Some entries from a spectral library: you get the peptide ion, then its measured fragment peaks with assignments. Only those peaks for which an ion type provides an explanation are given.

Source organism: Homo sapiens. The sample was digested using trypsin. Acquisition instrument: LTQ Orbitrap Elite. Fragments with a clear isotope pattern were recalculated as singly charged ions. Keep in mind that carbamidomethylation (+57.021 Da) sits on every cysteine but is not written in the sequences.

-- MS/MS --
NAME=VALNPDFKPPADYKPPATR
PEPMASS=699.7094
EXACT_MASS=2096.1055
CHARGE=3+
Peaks
1) 136.076|3 = immonium Y
2) 143.118|8 = a2
3) 171.113|19 = b2
4) 213.087|6 = internal-PD
5) 228.135|9 = internal-LN
6) 276.171|6 = internal-FK
7) 284.197|7 = b3
8) 299.171|3 = internal-ALN
9) 360.155|8 = internal-PDF
10) 398.237|4 = b4
11) 444.256|3 = y4
12) 474.196|3 = internal-NPDF
13) 488.249|11 = internal-PDFK
14) 541.309|43 = y5
15) 643.010|2 = y17³⁺
16) 672.331|5 = internal-PPADYK
17) 801.917|2 = y14²⁺
18) 832.468|10 = y7
19) 1115.592|5 = y10
20) 1212.637|100 = y11
21) 1340.732|6 = y12
22) 1487.793|9 = y13
23) 1699.878|82 = y15
24) 1813.924|23 = y16
ID confidence: confident

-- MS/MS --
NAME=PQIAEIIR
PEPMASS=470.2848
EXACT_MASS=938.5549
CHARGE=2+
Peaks
1) 175.119|46 = y1
2) 198.123|19 = a2
3) 226.119|69 = b2
4) 339.203|13 = b3
5) 413.251|10 = y7-NH3²⁺
6) 530.330|8 = y4
7) 601.372|45 = y5
8) 714.453|100 = y6
9) 842.508|36 = y7
ID confidence: confident

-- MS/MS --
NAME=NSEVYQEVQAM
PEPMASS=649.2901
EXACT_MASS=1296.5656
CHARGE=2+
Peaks
1) 136.076|12 = immonium Y
2) 150.058|100 = y1
3) 172.109|6 = internal-QA-CO
4) 174.087|9 = a2
5) 200.104|7 = internal-QA
6) 202.083|45 = b2
7) 221.095|50 = y2
8) 228.135|24 = internal-VQ
9) 258.109|10 = internal-QE
10) 292.130|14 = internal-YQ
11) 313.112|7 = b3-H2O
12) 314.101|10 = b3-NH3
13) 331.126|52 = b3
14) 339.167|7 = internal-QEV-H2O
15) 349.155|15 = y3
16) 357.177|15 = internal-QEV
17) 421.172|17 = internal-YQE
18) 430.192|27 = b4
19) 520.241|14 = internal-EVYQ
20) 575.252|10 = b5-H2O
21) 593.260|15 = b5
22) 721.316|15 = b6
23) 833.336|17 = b7-NH3
24) 850.358|63 = b7
25) 949.422|8 = b8
ID confidence: confident

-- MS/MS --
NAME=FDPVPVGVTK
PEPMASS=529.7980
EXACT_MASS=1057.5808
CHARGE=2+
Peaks
1) 120.081|38 = immonium F
2) 147.113|4 = y1
3) 169.134|35 = internal-PV-CO
4) 197.129|28 = internal-PV
5) 235.109|10 = a2
6) 263.103|12 = b2
7) 353.220|5 = internal-VPVG
8) 404.252|3 = y4
9) 600.372|100 = y6
10) 699.448|6 = y7
11) 796.489|40 = y8
12) 911.509|3 = y9
ID confidence: confident